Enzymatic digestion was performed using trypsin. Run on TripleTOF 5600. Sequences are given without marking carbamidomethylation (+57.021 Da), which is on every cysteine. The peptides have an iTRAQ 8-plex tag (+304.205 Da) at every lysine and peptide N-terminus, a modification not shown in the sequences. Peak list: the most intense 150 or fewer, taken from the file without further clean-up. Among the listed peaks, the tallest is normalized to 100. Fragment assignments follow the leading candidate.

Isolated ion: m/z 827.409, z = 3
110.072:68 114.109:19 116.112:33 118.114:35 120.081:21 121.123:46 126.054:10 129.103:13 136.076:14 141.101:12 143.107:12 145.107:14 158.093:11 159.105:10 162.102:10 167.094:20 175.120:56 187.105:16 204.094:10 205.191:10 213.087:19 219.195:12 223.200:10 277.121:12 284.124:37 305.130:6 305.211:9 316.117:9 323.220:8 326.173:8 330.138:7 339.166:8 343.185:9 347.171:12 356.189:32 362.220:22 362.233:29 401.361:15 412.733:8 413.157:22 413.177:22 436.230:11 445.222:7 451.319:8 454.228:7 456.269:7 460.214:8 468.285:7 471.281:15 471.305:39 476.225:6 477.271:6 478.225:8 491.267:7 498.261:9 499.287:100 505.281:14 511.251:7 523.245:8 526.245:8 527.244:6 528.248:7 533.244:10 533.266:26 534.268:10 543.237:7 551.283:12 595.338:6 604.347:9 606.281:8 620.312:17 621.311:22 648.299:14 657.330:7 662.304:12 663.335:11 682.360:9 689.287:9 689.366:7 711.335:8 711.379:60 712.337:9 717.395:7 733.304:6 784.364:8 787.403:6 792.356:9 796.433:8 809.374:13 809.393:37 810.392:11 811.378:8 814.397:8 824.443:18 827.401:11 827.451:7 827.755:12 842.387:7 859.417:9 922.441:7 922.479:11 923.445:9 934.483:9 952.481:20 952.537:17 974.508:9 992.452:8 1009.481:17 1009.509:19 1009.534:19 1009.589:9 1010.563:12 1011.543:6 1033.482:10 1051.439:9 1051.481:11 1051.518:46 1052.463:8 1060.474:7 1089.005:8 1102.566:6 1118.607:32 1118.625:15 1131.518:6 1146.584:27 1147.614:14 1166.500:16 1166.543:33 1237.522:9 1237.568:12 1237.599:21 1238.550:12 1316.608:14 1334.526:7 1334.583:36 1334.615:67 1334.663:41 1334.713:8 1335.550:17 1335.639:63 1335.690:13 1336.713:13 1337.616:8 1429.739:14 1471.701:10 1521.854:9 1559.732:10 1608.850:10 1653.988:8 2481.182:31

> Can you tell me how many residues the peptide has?
Its length is 20 residues.

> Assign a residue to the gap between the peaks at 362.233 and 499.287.
Gap 137.054: histidine (H), residue mass 137.059.

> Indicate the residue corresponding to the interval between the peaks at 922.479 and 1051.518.
A residue mass of 129.043, that of glutamate (E), matches the observed gap of 129.039.

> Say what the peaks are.
175.12: y1 +R; 347.17: y3 +GD; 533.27: y5 +SV; 662.30: y6 +E; 809.37: y7 +F; 922.48: y8 +I; 1051.52: y9 +E; 1166.54: y10 +D; 1237.57: y11 +A; 1334.62: y12 +P; 1471.70: y13 +H; 362.23: b1 +G; 499.29: b2 +H; 711.38: b4 +PD; 356.19: b4^2+; 824.44: b5 +L; 412.73: b5^2+; 1009.53: b7 +QG; 505.28: b7^2+; 1146.58: b8 +H; 1429.74: b11 +PAD; 158.09: y1-NH3; 330.14: y3-NH3; 792.36: y7-NH3; 1033.48: y9-H2O; 1316.61: y12-H2O; 1051.48: y19-NH3^2+; 1009.48: b16-NH3^2+; 471.31: a2; 1118.61: a8; 213.09: PD internal; 284.12: PAD internal; 326.17: PDL internal; 436.23: LQGH internal; 454.23: PDLQ internal; 511.25: PDLQG internal; 110.07: immonium H; 305.21: intact tag; 114.11: tag reporter; 116.11: tag reporter; 118.11: tag reporter; 121.12: tag reporter; 534.27: y5 iso1

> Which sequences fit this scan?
{"GHPDLQGHPADEIFESVGDR": "99%"}

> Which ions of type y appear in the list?
y1, y3, y5, y6, y7, y8, y9, y10, y11, y12 and y13.